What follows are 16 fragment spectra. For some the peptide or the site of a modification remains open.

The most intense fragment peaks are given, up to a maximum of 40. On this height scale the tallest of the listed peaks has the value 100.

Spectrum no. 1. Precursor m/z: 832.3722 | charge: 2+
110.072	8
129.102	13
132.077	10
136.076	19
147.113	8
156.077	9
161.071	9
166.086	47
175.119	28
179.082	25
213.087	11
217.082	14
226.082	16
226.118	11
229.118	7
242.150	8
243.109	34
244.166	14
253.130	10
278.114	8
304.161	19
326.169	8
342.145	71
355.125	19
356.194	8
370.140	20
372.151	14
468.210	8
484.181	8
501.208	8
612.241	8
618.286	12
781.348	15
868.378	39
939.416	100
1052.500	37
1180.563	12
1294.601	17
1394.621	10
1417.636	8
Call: VM[+15.9949]PDQDTIIDDEEK
Match confidence: 60%
Competing matches: other (confidence 40%)
Neutral mass: 1662.730 Da
Interpreted peaks:
mz,ion
147.11,y1
1417.64,y12
129.10,y1-H2O

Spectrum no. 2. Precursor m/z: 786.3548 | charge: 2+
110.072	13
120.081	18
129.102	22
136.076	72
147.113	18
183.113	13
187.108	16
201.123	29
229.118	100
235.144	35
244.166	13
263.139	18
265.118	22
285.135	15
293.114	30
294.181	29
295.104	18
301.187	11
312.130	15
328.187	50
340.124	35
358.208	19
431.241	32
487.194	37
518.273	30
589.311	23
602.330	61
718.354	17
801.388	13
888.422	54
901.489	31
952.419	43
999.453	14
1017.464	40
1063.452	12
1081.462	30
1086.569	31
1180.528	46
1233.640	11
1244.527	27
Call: LDVYESM[+15.9949]EASHFK
Match confidence: 99%
Competing matches: n/a
Precursor mass error: -1.5 ppm; Share of listed intensity explained: 72%; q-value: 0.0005; Neutral mass: 1570.695 Da; Residues whose order the peaks leave open: L1-D2, S6-M7
Interpreted peaks:
mz,ion
147.11,y1
294.18,y2
431.24,y3
518.27,y4
589.31,y5
718.35,y6
952.42,y8
1081.46,y9
1244.53,y10
229.12,b2
328.19,b3
129.10,y1-H2O
801.39,y7-CH4SO
888.42,y8-CH4SO
1017.46,y9-CH4SO
1063.45,y9-H2O
1180.53,y10-CH4SO
201.12,a2
235.14,internal-VY-CO
263.14,internal-VY
265.12,internal-YE-CO
285.14,internal-HF
293.11,internal-YE
110.07,imm(H)
120.08,imm(F)
136.08,imm(Y)

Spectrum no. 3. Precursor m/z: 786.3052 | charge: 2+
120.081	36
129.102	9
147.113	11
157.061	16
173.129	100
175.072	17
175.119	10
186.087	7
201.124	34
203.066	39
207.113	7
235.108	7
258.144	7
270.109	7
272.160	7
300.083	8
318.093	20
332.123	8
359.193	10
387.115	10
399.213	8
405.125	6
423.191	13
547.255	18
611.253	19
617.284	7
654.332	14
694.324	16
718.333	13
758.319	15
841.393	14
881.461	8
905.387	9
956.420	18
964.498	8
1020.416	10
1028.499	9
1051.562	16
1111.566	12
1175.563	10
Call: SDDSFDFFGMM[+15.9949]EK
Match confidence: 95%
Competing matches: n/a
Precursor mass error: +0.2 ppm; Share of listed intensity explained: 50%; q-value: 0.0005; Neutral mass: 1570.596 Da; Residues whose order the peaks leave open: S1-D2, G9-M10, M11-E12
Interpreted peaks:
mz,ion
147.11,y1
423.19,y3
611.25,y5
758.32,y6
905.39,y7
1020.42,y8
203.07,b2
318.09,b3
405.13,b4
129.10,y1-H2O
258.14,y2-H2O
359.19,y3-CH4SO
547.26,y5-CH4SO
694.32,y6-CH4SO
841.39,y7-CH4SO
956.42,y8-CH4SO
300.08,b3-H2O
387.12,b4-H2O
175.07,a2
120.08,imm(F)

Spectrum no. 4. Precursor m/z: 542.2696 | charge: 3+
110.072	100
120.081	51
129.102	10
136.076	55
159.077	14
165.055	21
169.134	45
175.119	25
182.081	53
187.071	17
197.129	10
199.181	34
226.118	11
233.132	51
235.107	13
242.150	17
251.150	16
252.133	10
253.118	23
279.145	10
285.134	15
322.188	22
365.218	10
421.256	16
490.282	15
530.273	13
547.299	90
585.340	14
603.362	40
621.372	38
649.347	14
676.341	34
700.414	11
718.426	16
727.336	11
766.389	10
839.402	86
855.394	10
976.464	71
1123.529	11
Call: M[+15.9949]LGALFHYEPQFR
Match confidence: 99%
Competing matches: n/a
Precursor mass error: +0.1 ppm; Share of listed intensity explained: 60%; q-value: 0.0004; Neutral mass: 1623.787 Da; Residues whose order the peaks leave open: M1-L5, P10-Q11
Interpreted peaks:
mz,ion
175.12,y1
322.19,y2
547.30,y4
676.34,y5
839.40,y6
976.46,y7
1123.53,y8
530.27,y4-NH3
197.13,b2-CH4SO
585.34,b6-CH4SO
233.13,a2
226.12,internal-PQ
242.15,internal-LGA
285.13,internal-FH
110.07,imm(H)
120.08,imm(F)
136.08,imm(Y)

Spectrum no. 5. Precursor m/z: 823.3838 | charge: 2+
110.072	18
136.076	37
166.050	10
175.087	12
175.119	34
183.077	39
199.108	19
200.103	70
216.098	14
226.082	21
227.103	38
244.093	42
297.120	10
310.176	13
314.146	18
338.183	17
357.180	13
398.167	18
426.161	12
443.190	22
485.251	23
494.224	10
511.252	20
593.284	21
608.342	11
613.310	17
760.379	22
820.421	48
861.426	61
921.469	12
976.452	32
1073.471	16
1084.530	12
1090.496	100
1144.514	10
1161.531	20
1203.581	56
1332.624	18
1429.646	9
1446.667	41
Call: AQNEINDTFQFYR
Match confidence: 99%
Competing matches: n/a
Precursor mass error: -0.1 ppm; Share of listed intensity explained: 74%; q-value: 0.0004; Neutral mass: 1644.753 Da; Residues whose order the peaks leave open: A1-Q2
Interpreted peaks:
mz,ion
175.12,y1
338.18,y2
485.25,y3
613.31,y4
760.38,y5
861.43,y6
976.45,y7
1090.50,y8
1203.58,y9
1332.62,y10
1446.67,y11
200.10,b2
314.15,b3
443.19,b4
1073.47,y8-NH3
593.28,y9-H2O^2
1429.65,y11-NH3
183.08,b2-NH3
297.12,b3-NH3
426.16,b4-NH3
216.10,internal-NE-CO
226.08,internal-NE-H2O
244.09,internal-NE
357.18,internal-NEI
136.08,imm(Y)

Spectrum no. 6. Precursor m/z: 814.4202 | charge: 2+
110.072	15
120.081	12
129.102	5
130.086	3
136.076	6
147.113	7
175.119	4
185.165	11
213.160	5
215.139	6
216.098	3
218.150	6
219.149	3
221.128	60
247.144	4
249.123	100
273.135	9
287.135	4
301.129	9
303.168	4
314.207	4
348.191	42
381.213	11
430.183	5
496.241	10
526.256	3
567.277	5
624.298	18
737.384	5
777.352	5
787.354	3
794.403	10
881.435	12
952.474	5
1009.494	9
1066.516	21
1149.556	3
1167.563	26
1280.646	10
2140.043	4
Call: TFVITGGASGLGADYAK
Match confidence: 99%
Competing matches: n/a
Precursor mass error: +0.3 ppm; Share of listed intensity explained: 88%; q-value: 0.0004; Neutral mass: 1626.826 Da; Residues whose order the peaks leave open: T1-F2
Interpreted peaks:
mz,ion
147.11,y1
218.15,y2
381.21,y3
496.24,y4
567.28,y5
624.30,y6
737.38,y7
794.40,y8
881.44,y9
952.47,y10
1009.49,y11
1066.52,y12
1167.56,y13
1280.65,y14
249.12,b2
348.19,b3
129.10,y1-H2O
130.09,y1-NH3
1149.56,y13-H2O
221.13,a2
185.17,internal-VI-CO
213.16,internal-VI
215.14,internal-IT
216.10,internal-TGG
219.15,internal-FV-CO
247.14,internal-FV
287.14,internal-TGGA
314.21,internal-VIT
120.08,imm(F)
136.08,imm(Y)

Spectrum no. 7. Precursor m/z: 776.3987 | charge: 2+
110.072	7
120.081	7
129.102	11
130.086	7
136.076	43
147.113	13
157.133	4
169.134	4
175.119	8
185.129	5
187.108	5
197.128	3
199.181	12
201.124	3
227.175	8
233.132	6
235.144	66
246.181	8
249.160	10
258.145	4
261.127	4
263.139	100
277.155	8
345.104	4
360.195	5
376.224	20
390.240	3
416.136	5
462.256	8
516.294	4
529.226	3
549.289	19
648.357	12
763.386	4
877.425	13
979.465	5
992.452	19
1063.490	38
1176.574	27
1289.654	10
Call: VYILADNDVSSEVK
Match confidence: 99%
Competing matches: n/a
Precursor mass error: +0.0 ppm; Share of listed intensity explained: 88%; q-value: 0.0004; Neutral mass: 1550.783 Da; Residues whose order the peaks leave open: V1-Y2, S11-E12
Interpreted peaks:
mz,ion
147.11,y1
246.18,y2
462.26,y4
549.29,y5
648.36,y6
763.39,y7
877.43,y8
992.45,y9
1063.49,y10
1176.57,y11
1289.65,y12
263.14,b2
376.22,b3
129.10,y1-H2O
130.09,y1-NH3
235.14,a2
157.13,internal-LA-CO
185.13,internal-LA
187.11,internal-VS
199.18,internal-IL-CO
227.18,internal-IL
249.16,internal-YI-CO
277.16,internal-YI
345.10,internal-DND
390.24,internal-YIL
136.08,imm(Y)

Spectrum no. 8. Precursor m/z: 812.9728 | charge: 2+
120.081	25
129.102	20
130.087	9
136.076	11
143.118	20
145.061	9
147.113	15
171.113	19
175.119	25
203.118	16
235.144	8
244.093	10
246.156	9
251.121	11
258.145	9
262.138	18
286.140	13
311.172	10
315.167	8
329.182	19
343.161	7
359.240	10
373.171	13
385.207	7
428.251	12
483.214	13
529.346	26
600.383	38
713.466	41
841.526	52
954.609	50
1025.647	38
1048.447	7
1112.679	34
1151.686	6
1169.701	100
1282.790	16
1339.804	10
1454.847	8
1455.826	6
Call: VADGLGSALQLAGLLAR
Match confidence: 99%
Competing matches: n/a
Precursor mass error: +0.1 ppm; Share of listed intensity explained: 73%; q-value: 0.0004; Neutral mass: 1623.931 Da; Residues whose order the peaks leave open: V1-A2, G13-L14
Interpreted peaks:
mz,ion
175.12,y1
246.16,y2
359.24,y3
529.35,y5
600.38,y6
713.47,y7
841.53,y8
954.61,y9
1025.65,y10
1112.68,y11
1169.70,y12
1282.79,y13
1339.80,y14
171.11,b2
286.14,b3
343.16,b4
1151.69,y12-H2O
143.12,a2
258.15,a3
315.17,a4
145.06,internal-GS
244.09,internal-ADG
329.18,internal-LGSA

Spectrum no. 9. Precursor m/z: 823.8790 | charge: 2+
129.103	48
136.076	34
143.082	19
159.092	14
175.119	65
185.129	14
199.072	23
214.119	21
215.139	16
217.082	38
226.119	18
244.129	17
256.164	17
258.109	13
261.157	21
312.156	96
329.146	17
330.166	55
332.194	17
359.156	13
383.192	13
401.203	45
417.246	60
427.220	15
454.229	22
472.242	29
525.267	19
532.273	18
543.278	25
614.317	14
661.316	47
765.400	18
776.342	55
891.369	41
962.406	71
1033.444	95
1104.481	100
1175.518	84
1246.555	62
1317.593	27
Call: DTLAAAAAADDEDLER
Match confidence: 99%
Competing matches: n/a
Precursor mass error: +0.2 ppm; Share of listed intensity explained: 85%; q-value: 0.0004; Neutral mass: 1645.743 Da; Residues whose order the peaks leave open: D1-T2, L14-E15
Interpreted peaks:
mz,ion
175.12,y1
417.25,y3
532.27,y4
661.32,y5
776.34,y6
891.37,y7
962.41,y8
1033.44,y9
1104.48,y10
1175.52,y11
1246.56,y12
1317.59,y13
217.08,b2
330.17,b3
401.20,b4
472.24,b5
543.28,b6
614.32,b7
199.07,b2-H2O
312.16,b3-H2O
383.19,b4-H2O
454.23,b5-H2O
525.27,b6-H2O
143.08,internal-AA
185.13,internal-LA
214.12,internal-AAA
215.14,internal-TL
256.16,internal-LAA
258.11,internal-AAD
329.15,internal-AAAD

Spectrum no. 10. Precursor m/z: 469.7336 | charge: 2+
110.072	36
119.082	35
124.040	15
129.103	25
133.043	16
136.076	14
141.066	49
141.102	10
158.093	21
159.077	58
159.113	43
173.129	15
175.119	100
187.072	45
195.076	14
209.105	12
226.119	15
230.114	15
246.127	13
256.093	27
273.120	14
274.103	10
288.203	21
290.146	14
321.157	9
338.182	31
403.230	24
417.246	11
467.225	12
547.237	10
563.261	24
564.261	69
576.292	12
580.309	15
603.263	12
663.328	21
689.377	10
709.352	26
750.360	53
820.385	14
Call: TQELEYR
Match confidence: 99%
Competing matches: n/a
Precursor mass error: +2.3 ppm; Share of listed intensity explained: 26%; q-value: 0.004; Neutral mass: 937.453 Da; Residues whose order the peaks leave open: T1-Q2
Interpreted peaks:
mz,ion
175.12,y1
338.18,y2
467.23,y3
580.31,y4
709.35,y5
230.11,b2
158.09,y1-NH3
321.16,y2-NH3
820.39,y6-NH3
136.08,imm(Y)

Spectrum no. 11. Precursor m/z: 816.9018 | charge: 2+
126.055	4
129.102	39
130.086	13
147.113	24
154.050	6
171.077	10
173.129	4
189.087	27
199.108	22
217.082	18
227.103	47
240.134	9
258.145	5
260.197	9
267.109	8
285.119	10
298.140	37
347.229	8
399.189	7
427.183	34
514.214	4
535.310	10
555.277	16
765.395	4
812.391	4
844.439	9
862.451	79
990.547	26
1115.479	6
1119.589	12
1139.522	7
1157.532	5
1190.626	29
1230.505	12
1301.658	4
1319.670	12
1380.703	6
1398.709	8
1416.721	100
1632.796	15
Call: SEPEAEKPTESTSLK
Match confidence: 99%
Competing matches: n/a
Precursor mass error: +0.0 ppm; Share of listed intensity explained: 87%; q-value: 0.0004; Neutral mass: 1631.789 Da; Residues whose order the peaks leave open: S1-E2, T9-E10, S11-T12
Interpreted peaks:
mz,ion
147.11,y1
260.20,y2
347.23,y3
535.31,y5
765.40,y7
862.45,y8
990.55,y9
1119.59,y10
1190.63,y11
1319.67,y12
1416.72,y13
217.08,b2
514.21,b5
129.10,y1-H2O
130.09,y1-NH3
844.44,y8-H2O
1301.66,y12-H2O
1398.71,y13-H2O
189.09,a2
1632.80,precursor
199.11,internal-PT
227.10,internal-EP
240.13,internal-EK-H2O
258.15,internal-EK
298.14,internal-PEA
427.18,internal-EPEA
555.28,internal-PEAEK

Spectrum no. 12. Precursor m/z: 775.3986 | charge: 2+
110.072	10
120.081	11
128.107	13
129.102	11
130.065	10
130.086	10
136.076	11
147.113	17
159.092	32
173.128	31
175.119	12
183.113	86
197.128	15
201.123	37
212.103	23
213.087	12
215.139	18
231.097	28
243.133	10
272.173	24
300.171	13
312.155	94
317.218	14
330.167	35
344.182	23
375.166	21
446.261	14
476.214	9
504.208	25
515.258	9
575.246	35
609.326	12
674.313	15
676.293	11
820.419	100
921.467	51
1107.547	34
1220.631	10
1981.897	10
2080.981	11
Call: VTELWTPNYEAVK
Match confidence: 99%
Competing matches: n/a
Precursor mass error: +0.2 ppm; Share of listed intensity explained: 86%; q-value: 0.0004; Neutral mass: 1548.783 Da; Residues whose order the peaks leave open: V1-T2, P7-N8, A11-V12
Interpreted peaks:
mz,ion
147.11,y1
317.22,y3
446.26,y4
609.33,y5
820.42,y7
921.47,y8
1107.55,y9
1220.63,y10
201.12,b2
330.17,b3
129.10,y1-H2O
130.09,y1-NH3
183.11,b2-H2O
312.16,b3-H2O
173.13,a2
212.10,internal-PN
213.09,internal-TE-H2O
215.14,internal-EL-CO
231.10,internal-TE
243.13,internal-EL
300.17,internal-LW
344.18,internal-TEL
375.17,internal-PNY
476.21,internal-TPNY
504.21,internal-PNYE
575.25,internal-PNYEA
674.31,internal-PNYEAV
136.08,imm(Y)
159.09,imm(W)

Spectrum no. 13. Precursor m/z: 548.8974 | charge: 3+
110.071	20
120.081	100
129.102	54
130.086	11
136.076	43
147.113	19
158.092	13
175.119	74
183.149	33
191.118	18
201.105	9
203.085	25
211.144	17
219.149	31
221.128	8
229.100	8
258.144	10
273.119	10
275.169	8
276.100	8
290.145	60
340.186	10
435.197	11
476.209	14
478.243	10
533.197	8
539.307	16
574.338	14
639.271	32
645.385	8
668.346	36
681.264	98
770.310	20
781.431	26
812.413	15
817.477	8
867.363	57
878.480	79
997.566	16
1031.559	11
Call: RYDDMPPMYADDR
Match confidence: 99%
Competing matches: n/a
Precursor mass error: -0.3 ppm; Share of listed intensity explained: 43%; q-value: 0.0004; Neutral mass: 1643.670 Da; Residues whose order the peaks leave open: R1-D3, D4-M5, A10-D11
Interpreted peaks:
mz,ion
175.12,y1
290.15,y2
476.21,y4
639.27,y5
770.31,y6
867.36,y7
435.20,b3
681.26,b5
158.09,y1-NH3
273.12,y2-NH3
533.20,b4-NH3
201.11,internal-MP-CO
229.10,internal-MP
136.08,imm(Y)

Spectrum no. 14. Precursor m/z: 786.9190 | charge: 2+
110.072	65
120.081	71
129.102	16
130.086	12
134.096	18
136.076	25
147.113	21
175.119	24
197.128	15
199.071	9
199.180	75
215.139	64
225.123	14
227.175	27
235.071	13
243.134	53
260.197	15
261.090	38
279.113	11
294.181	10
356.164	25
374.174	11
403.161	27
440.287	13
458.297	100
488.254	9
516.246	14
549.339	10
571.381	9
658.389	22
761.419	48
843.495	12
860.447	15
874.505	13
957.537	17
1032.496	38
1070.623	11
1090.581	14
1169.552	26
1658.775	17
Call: ELMELNSNALPTLK
Match confidence: 99%
Competing matches: n/a
Precursor mass error: +0.4 ppm; Share of listed intensity explained: 38%; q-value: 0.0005; Neutral mass: 1571.823 Da; Residues whose order the peaks leave open: E1-L2, S7-A9, P11-T12
Interpreted peaks:
mz,ion
147.11,y1
260.20,y2
458.30,y4
571.38,y5
843.50,y8
957.54,y9
1070.62,y10
243.13,b2
374.17,b3
129.10,y1-H2O
130.09,y1-NH3
440.29,y4-H2O
225.12,b2-H2O
356.16,b3-H2O
215.14,a2

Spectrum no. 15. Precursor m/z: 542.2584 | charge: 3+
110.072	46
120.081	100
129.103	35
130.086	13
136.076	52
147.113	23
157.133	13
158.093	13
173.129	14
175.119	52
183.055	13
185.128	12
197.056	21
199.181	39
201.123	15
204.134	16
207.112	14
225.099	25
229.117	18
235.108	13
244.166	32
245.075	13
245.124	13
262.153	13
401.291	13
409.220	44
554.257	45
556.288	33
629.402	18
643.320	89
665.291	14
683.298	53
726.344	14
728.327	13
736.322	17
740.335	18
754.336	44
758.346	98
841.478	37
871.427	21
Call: HSTLDEALDSFFSR
Match confidence: 99%
Competing matches: n/a
Precursor mass error: +0.3 ppm; Share of listed intensity explained: 72%; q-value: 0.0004; Neutral mass: 1623.753 Da; Residues whose order the peaks leave open: H1-S2, T3-D5
Interpreted peaks:
mz,ion
175.12,y1
262.15,y2
409.22,y3
556.29,y4
643.32,y5
758.35,y6
871.43,y7
225.10,b2
554.26,b5
683.30,b6
754.34,b7
158.09,y1-NH3
245.12,y2-NH3
740.34,y6-H2O
665.29,b6-H2O
736.32,b7-H2O
726.34,a7
157.13,internal-AL-CO
185.13,internal-AL
201.12,internal-LD-CO
207.11,internal-SF-CO
229.12,internal-LD
235.11,internal-SF
245.08,internal-DE
110.07,imm(H)
120.08,imm(F)

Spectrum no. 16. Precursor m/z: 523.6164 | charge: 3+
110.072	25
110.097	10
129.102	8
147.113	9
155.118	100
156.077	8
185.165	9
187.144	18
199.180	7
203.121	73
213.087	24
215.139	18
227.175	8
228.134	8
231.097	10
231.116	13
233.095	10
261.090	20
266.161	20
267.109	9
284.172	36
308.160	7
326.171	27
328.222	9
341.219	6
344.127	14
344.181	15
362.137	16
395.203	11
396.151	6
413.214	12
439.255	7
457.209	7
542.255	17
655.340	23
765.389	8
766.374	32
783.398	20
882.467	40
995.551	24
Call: VMETLLVQIEEHK
Match confidence: 99%
Competing matches: n/a
Precursor mass error: -0.4 ppm; Share of listed intensity explained: 80%; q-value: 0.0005; Neutral mass: 1567.827 Da; Residues whose order the peaks leave open: V1-M2, E3-L5
Interpreted peaks:
mz,ion
147.11,y1
284.17,y2
413.21,y3
542.26,y4
655.34,y5
783.40,y6
882.47,y7
995.55,y8
231.12,b2
129.10,y1-H2O
266.16,y2-H2O
395.20,y3-H2O
765.39,y6-H2O
766.37,y6-NH3
203.12,a2
187.14,internal-TL-CO
199.18,internal-LL-CO
213.09,internal-ET-H2O
215.14,internal-TL
227.18,internal-LL
228.13,internal-VQ
231.10,internal-ET
233.10,internal-ME-CO
261.09,internal-ME
267.11,internal-EH
326.17,internal-ETL-H2O
328.22,internal-TLL
341.22,internal-LVQ
344.13,internal-MET-H2O
344.18,internal-ETL
362.14,internal-MET
396.15,internal-EEH
110.07,imm(H)

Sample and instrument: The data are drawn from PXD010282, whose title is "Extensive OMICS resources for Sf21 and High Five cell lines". Species listed for the study: Spodoptera frugiperda and Trichoplusia ni. enzyme=trypsin. The peak lists were processed by MaxQuant, which moves fragments of known charge to their 1+ m/z.